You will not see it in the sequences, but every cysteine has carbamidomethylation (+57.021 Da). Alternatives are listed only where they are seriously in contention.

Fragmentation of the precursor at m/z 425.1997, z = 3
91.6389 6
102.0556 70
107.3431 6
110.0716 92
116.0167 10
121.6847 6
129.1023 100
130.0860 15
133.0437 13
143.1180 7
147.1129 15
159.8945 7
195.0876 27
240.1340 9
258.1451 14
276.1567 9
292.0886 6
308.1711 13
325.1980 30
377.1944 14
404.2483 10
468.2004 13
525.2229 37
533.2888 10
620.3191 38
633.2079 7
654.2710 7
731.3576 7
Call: HGLCGESEKEK (99%)
PTMs: only the fixed ones; Molecular formula: C51H84N16O20S; Calculated mass: 1272.5769 Da; Share of listed intensity explained: 82%; Bonds covered: 9 of 10; Neutral mass: 1272.577 Da; Residues the ladder does not order: H1-G2
Peak identities: y1 147.1129, y2 276.1567, y3 404.2483, y4 533.2888, y5 620.3191, b2 195.0876, b3 308.1711, b4 468.2004, b5 525.2229, b6 654.2710, y1-H2O 129.1023, y1-NH3 130.0860, y2-H2O 258.1451, y6-H2O 731.3576, immonium E 102.0556, immonium H 110.0716, immonium C(cam) 133.0437

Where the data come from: The sample is from Xenopus tropicalis. Conditions of this sample: material: whole embryo lysate, soluble fraction; genotype: wild type; treatment: uninjected control; time: stage 11.5. The peptides were measured on LTQ Orbitrap Elite.